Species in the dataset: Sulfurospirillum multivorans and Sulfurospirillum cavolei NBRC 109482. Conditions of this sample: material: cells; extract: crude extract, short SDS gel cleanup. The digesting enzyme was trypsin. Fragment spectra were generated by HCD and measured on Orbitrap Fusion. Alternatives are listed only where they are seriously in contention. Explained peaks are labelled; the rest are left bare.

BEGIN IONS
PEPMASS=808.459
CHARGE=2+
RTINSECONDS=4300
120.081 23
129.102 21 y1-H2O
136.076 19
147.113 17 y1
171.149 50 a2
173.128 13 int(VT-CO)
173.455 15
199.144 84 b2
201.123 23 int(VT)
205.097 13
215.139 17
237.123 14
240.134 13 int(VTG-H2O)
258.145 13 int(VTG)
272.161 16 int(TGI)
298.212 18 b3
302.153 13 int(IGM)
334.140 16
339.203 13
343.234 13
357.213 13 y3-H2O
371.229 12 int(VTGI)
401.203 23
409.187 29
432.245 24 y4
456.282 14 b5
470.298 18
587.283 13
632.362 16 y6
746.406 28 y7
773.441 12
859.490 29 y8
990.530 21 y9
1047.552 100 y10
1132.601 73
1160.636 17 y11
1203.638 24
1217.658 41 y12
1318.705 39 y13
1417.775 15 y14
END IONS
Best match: VVVTGIGMINSLGLDK (0.99)
Modified residues: none
Formula: C71H126N18O22S
Explained intensity: 66%
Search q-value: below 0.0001
From protein: 3-oxoacyl-[acyl-carrier-protein] synthase 2 (SMUL_2526, A0AA86AN82)
Residues: 4-19
Neutral mass: 1614.903 Da
Order not shown by the fragments: S11-L12, G13-D15